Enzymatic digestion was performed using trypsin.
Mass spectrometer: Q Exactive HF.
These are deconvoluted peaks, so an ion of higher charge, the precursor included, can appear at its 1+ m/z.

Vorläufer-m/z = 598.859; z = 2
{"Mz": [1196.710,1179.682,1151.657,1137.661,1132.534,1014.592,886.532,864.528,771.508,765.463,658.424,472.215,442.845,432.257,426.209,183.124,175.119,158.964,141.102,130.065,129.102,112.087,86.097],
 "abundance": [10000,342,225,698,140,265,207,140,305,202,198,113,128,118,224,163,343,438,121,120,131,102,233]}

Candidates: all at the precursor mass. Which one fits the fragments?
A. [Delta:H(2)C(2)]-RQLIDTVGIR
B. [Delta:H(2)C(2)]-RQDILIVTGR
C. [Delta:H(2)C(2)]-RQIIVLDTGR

B

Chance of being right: 85%
Assigned peaks:
  175.119 y1
  432.257 y4
  658.424 y6
  771.508 y7
  886.532 y8
  1014.592 y9
  183.124 b1
  426.209 b3
  765.463 b6
  864.528 b7
  1196.710 parent
  86.097 L/I immonium
  112.087 R-NH3 immonium